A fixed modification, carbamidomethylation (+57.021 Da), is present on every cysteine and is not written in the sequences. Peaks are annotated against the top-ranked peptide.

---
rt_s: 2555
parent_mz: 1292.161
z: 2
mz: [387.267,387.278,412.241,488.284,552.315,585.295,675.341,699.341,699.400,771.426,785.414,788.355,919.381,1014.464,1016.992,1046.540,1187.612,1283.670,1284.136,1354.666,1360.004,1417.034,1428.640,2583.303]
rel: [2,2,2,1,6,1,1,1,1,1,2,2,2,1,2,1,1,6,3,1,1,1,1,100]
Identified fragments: 387.267: y3 +VIR | 785.414: y15^2 | 552.315: b5 | 2583.303: precursor
Shortlist:
* NPNLIFADEPTSALDGENGQIVIR	0.60
* none of these	0.40

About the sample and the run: Sample source (organism): Caulobacter vibrioides NA1000. The enzyme used for digestion was trypsin. The instrument in this experiment was timsTOF Pro.